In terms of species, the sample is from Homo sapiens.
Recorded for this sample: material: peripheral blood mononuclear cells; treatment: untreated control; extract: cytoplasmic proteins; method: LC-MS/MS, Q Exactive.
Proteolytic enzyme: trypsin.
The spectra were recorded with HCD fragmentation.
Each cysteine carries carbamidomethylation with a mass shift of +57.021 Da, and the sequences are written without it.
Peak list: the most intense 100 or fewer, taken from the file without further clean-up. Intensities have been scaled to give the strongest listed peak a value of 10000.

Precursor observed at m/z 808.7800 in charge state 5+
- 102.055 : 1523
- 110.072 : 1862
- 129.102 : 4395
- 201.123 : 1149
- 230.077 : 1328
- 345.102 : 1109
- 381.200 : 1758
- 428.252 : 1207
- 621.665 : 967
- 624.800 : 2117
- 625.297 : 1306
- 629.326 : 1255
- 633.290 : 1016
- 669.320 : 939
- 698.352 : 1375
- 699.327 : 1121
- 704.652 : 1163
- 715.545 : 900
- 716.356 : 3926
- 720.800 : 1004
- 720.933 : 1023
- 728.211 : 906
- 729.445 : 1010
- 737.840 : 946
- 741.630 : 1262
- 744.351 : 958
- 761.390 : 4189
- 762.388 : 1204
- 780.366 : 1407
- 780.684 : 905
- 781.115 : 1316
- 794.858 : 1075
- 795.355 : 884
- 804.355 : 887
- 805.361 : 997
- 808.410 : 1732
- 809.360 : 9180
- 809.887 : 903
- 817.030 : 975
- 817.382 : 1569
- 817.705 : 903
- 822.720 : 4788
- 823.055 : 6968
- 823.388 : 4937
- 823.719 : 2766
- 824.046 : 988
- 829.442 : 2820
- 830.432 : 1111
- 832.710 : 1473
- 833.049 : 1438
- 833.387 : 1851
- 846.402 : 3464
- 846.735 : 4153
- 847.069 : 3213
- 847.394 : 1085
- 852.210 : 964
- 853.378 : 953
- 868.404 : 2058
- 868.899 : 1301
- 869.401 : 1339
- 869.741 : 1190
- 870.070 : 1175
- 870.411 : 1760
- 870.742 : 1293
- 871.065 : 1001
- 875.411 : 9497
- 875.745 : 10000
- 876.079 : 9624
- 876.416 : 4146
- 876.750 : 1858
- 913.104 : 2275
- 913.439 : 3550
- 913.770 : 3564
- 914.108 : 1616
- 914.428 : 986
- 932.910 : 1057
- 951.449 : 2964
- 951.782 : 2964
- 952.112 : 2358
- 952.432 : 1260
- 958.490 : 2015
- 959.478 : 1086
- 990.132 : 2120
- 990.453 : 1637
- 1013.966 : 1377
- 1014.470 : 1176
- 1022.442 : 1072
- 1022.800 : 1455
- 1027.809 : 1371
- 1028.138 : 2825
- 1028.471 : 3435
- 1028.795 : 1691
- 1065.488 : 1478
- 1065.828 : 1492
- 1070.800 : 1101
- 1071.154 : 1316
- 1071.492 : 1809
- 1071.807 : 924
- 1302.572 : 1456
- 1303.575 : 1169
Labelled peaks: 761.390 -> y7; 381.200 -> y7^2+; 624.800 -> y11^2+; 737.840 -> y13^2+ +PE; 794.858 -> y14^2+ +N; 868.404 -> y15^2+ +F; 1013.966 -> y18^2+ +PGH; 822.720 -> y22^3+; 846.402 -> y23^3+ +A; 875.411 -> y24^3+ +S; 913.104 -> y25^3+ +L; 951.449 -> y26^3+ +D; 1027.809 -> y28^3+ +ND; 428.252 -> b4; 629.326 -> b6 +SN; 716.356 -> b7 +S; 829.442 -> b8 +L; 958.490 -> b9 +E; 1302.572 -> b12 +NDD; 129.102 -> y1-H2O; 698.352 -> b7-H2O; 699.327 -> b7-NH3; 201.123 -> SL internal; 230.077 -> ND internal; 345.102 -> NDD internal; 102.055 -> immonium E; 110.072 -> immonium H; 625.297 -> y11^2+ 13C; 762.388 -> y7 13C; 795.355 -> y14^2+ 13C; 823.055 -> y22^3+ 13C; 823.388 -> y22^3+ 13C2; 823.719 -> y22^3+ 13C3; 846.735 -> y23^3+ 13C; 847.069 -> y23^3+ 13C2; 868.899 -> y15^2+ 13C; 869.401 -> y15^2+ 13C2; 875.745 -> y24^3+ 13C; 876.079 -> y24^3+ 13C2; 876.416 -> y24^3+ 13C3; 913.439 -> y25^3+ 13C; 913.770 -> y25^3+ 13C2; 914.108 -> y25^3+ 13C3; 951.782 -> y26^3+ 13C; 952.112 -> y26^3+ 13C2; 1014.470 -> y18^2+ 13C; 1028.138 -> y28^3+ 13C; 1028.471 -> y28^3+ 13C2; 1303.575 -> b12 13C
Best candidate: KALDSNSLENDDLSAPGREPGHFNPESREDTRGGNEK isolated at M+1 [likely]; or KALDSNSLEN[Deamidated]DDLSAPGREPGHFNPESREDTRGGNEK [unlikely]